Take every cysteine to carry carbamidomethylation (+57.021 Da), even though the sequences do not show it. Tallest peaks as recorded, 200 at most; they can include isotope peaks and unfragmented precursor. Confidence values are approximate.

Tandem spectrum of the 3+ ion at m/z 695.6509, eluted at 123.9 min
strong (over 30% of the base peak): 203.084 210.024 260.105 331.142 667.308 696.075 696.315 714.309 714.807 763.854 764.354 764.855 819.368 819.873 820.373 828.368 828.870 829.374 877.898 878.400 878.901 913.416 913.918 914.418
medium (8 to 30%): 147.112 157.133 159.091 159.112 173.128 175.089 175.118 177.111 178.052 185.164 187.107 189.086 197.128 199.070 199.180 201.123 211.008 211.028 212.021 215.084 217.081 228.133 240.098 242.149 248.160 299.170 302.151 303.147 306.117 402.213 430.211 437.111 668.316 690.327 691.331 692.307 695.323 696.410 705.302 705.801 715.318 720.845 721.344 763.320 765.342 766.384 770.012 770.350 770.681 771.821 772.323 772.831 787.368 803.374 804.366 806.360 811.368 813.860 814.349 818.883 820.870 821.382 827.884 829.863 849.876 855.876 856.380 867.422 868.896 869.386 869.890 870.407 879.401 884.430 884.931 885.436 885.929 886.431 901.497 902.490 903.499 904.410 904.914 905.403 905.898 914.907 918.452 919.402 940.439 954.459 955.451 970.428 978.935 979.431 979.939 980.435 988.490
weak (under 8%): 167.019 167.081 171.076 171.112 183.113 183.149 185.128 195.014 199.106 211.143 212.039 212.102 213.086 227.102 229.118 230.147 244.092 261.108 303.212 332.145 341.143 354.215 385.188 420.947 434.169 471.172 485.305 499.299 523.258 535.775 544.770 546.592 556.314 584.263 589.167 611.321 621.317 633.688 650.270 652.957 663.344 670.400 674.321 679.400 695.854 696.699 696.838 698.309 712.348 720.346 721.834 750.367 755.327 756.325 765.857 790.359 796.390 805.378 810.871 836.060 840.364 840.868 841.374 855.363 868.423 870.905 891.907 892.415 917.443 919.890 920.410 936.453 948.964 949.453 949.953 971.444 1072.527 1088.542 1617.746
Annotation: 147.112 (y1); 248.160 (y2); 690.327 (y6); 804.366 (y7); 917.443 (y8); 988.490 (y9); 771.821 (y14²⁺); 828.368 (y15²⁺); 877.898 (y16²⁺); 913.416 (y17²⁺); 978.935 (y18²⁺); 652.957 (y18³⁺); 260.105 (b3); 331.142 (b4); 430.211 (b5); 230.147 (y2-H2O); 763.320 (y14-NH3²⁺); 819.368 (y15-H2O²⁺); 868.896 (y16-H2O²⁺); 869.386 (y16-NH3²⁺); 904.410 (y17-H2O²⁺); 904.914 (y17-NH3²⁺); 970.428 (y18-NH3²⁺); 303.147 (a4); 402.213 (a5); 299.170 (AIN internal); 302.151 (MAV internal); 261.108 (b3 isotope); 332.145 (b4 isotope); 691.331 (y6 isotope); 772.323 (y14²⁺ isotope); 772.831 (y14²⁺ 2nd isotope); 819.873 (y15-H2O²⁺ isotope); 820.373 (y15-H2O²⁺ 2nd isotope); 820.870 (y15-H2O²⁺ 3rd isotope); 828.870 (y15²⁺ isotope); 829.374 (y15²⁺ 2nd isotope); 869.890 (y16-NH3²⁺ isotope); 878.400 (y16²⁺ isotope); 878.901 (y16²⁺ 2nd isotope); 879.401 (y16²⁺ 3rd isotope); 913.918 (y17²⁺ isotope); 914.418 (y17²⁺ 2nd isotope); 979.431 (y18²⁺ isotope); 979.939 (y18²⁺ 2nd isotope); 980.435 (y18²⁺ 3rd isotope)
Putative peptide: GAMAVIDGNVMAINPSEETK plus a potassium ion in place of a proton (+37.956 Da), site not determined
Estimated confidence: highly likely

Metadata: Organisms in this study: Homo sapiens and Mus musculus. The sample was digested using trypsin. Spectra from Q Exactive.